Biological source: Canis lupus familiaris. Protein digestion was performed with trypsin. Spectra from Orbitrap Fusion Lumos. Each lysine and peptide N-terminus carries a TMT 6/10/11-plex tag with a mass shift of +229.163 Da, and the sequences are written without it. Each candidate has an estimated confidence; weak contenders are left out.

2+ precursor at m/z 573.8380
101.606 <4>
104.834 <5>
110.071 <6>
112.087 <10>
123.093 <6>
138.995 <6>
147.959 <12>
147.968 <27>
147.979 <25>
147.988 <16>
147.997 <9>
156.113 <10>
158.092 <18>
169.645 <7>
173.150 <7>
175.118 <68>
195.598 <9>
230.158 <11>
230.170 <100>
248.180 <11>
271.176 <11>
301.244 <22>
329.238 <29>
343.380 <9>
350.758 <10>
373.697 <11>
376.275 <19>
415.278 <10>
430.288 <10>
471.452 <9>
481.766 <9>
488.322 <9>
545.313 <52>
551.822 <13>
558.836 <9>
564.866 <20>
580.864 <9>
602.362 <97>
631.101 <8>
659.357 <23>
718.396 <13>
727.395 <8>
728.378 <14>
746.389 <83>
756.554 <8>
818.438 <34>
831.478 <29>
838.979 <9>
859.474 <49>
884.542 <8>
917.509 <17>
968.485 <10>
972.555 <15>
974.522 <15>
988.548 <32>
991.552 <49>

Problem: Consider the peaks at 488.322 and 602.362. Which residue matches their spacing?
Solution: For a gap of 114.040, the match is asparagine (N), with residue mass 114.043.

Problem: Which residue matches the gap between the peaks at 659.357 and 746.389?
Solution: For a gap of 87.032, the match is serine (S), with residue mass 87.032.

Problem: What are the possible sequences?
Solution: VTDNSLIR (99%)

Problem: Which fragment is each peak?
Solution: y1 (175.118), y4 (488.322), y5 (602.362), y7 (818.438), b1 (329.238), b2 (430.288), b3 (545.313), b4 (659.357), b5 (746.389), b6 (859.474), b7 (972.555), y1-NH3 (158.092), y2-NH3 (271.176), b5-H2O (728.378), a1 (301.244), a5 (718.396), a6 (831.478), Imm-R-NH3 (112.087), intact tag (230.170)

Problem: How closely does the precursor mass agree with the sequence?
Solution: The computed m/z is 573.8376; the error is therefore +0.6 ppm.

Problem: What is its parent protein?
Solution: 2',5'-phosphodiesterase 12 (PDE12, A0A8C0P7E2), residues 296 to 303; it is shared, with other genes numbering 1.

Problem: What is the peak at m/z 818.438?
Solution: Ion y7 is the peak at m/z 818.438: the last 7 residues (TDNSLIR), charge 1+.

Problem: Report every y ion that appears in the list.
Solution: y1, y4, y5 and y7.